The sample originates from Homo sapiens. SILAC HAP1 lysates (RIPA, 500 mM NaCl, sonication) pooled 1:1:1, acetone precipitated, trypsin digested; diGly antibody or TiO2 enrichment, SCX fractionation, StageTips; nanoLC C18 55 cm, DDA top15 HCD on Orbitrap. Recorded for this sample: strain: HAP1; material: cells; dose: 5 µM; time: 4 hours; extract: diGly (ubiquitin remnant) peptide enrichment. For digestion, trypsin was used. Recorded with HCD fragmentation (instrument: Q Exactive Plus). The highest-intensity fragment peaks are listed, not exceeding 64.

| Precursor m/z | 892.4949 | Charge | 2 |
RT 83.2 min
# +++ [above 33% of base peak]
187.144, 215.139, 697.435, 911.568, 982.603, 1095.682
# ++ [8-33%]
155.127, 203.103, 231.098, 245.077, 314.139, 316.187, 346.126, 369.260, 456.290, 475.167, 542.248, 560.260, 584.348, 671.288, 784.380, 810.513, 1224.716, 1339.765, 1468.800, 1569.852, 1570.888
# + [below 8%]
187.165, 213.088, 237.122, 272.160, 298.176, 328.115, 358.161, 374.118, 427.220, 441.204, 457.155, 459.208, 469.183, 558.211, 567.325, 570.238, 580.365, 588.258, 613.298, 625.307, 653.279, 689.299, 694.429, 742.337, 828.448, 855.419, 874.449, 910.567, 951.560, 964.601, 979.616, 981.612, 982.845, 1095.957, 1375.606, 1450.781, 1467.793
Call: TLTEDEIATILQSTLK[+8.0142] (very strong, 99%)
Molecular formula: C71[13C]6H134N16[15N]2O29 | Calculated mass: 1782.9706 Da | Mass error: +2.6 ppm | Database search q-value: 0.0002 | Protein match: Serine/threonine-protein kinase 4 (STK4, Q13043) | Taxon: Homo sapiens | Precursor neutral mass: 1782.975 Da | Residues the ladder does not order: T1-L2, T14-L15
Peaks accounted for:
- y(1), 155.13
- a(2), 187.14
- internal TE-28, 203.10
- internal TE-18, 213.09
- b(2), 215.14
- internal TE, 231.10
- internal ED, 245.08
- b(3)-18, 298.18
- b(3), 316.19
- internal TED-18, 328.12
- internal TED, 346.13
- internal DEI, 358.16
- y(3), 369.26
- internal EDE, 374.12
- b(4)-18, 427.22
- y(4), 456.29
- internal LTED, 459.21
- internal TEDE, 475.17
- b(5)-18, 542.25
- b(5), 560.26
- y(5)-17, 567.33
- y(5), 584.35
- b(6)-18, 671.29
- b(6), 689.30
- y(6), 697.44
- b(7)-18, 784.38
- y(7), 810.51
- b(8)-18, 855.42
- y(8), 911.57
- y(9)-18, 964.60
- y(9), 982.60
- y(10), 1095.68
- y(11), 1224.72
- y(12), 1339.77
- y(13)-18, 1450.78
- y(13), 1468.80
- y(14), 1569.85